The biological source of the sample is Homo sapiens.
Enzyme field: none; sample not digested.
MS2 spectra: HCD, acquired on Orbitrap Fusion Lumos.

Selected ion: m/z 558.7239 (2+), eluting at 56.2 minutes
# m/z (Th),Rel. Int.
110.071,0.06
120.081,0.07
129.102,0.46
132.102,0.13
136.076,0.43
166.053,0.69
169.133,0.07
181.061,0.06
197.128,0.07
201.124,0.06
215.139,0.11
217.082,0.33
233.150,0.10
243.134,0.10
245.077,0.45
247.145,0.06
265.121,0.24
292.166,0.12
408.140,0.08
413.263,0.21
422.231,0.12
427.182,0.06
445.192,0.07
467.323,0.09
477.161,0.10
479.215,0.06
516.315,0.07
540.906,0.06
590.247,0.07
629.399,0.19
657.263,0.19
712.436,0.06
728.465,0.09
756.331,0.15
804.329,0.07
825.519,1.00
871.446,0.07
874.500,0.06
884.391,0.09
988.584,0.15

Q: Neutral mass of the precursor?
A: 1115.433 Da. Working: subtract the proton mass 1.00728 from the m/z, then multiply by 2.

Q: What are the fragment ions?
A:
  166.053 y1
  265.121 y2
  245.077 b2
  408.140 b3
  201.124 y2-CH4SO
  445.192 y4-CH4SO
  477.161 b4-H2O
  590.247 b5-H2O
  217.082 a2
  479.215 internal-YSLD
  136.076 imm. Y

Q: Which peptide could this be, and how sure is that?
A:
#1 DEYSLDEVM(ox), very strong
Probably mixed in: KYPVLVERI (2+), giving y1 132.102, b2 292.166, y4 516.315, y5 629.399, y6 728.465, y7 825.519, y8 988.584